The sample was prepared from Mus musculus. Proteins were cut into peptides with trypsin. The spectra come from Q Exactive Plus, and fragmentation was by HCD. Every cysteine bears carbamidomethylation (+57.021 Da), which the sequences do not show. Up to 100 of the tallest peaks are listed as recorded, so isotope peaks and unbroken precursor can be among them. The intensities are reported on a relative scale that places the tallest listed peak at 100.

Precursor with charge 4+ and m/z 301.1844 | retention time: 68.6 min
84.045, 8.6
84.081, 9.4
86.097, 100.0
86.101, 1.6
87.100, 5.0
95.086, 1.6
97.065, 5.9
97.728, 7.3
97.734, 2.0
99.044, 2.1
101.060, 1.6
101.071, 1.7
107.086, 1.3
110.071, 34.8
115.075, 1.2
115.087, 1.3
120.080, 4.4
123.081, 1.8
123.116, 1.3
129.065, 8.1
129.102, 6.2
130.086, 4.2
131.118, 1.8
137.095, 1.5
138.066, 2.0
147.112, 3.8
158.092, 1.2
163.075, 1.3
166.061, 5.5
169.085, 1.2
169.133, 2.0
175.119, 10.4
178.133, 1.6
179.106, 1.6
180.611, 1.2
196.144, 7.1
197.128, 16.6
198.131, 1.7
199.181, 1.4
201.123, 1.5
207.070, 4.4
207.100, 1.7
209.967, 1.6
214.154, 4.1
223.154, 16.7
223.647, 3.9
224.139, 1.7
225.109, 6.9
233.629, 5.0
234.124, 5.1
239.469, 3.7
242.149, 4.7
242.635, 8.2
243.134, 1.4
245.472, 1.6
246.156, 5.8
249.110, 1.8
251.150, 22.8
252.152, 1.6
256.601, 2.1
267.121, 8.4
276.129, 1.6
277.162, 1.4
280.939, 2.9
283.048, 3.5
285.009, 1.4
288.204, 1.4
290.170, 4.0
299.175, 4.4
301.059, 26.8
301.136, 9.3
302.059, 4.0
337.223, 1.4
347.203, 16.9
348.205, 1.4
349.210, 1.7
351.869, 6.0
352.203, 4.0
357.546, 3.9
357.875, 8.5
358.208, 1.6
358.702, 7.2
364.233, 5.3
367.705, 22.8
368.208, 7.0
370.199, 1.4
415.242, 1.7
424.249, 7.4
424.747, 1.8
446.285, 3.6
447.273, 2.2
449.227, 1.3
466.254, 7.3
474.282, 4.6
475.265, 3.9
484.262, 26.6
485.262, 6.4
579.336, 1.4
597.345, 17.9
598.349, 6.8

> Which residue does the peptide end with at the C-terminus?
R (arginine).

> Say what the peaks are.
84.045 is imm. Q-NH3, 86.097 is imm. L/I, 87.100 is imm. L/I iso1, 101.071 is imm. Q, 110.071 is imm. H, 158.092 is y1-NH3, 175.119 is y1, 214.154 is a2, 223.154 is LH-CO internal, 224.139 is b2-H2O, 233.629 is y4-H2O++, 234.124 is y4-NH3++, 242.149 is b2, 242.635 is y4++, 243.134 is y4++ iso1, 245.472 is y6+++, 246.156 is y2, 251.150 is LH internal, 252.152 is LH internal iso1, 290.170 is y5-H2O++, 299.175 is y5++, 337.223 is b3-H2O, 347.203 is y3, 348.205 is y3 iso1, 358.702 is y6-H2O++, 364.233 is ILH internal, 367.705 is y6++, 368.208 is y6++ iso1, 415.242 is y7-H2O++, 424.249 is y7++, 424.747 is y7++ iso1, 466.254 is y4-H2O, 484.262 is y4, 485.262 is y4 iso1, 579.336 is y5-H2O, 597.345 is y5, 598.349 is y5 iso1

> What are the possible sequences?
LQILHIHTAR (prob. 99%)

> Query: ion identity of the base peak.
m/z 86.097 is imm. L/I: the immonium ion of leucine or isoleucine.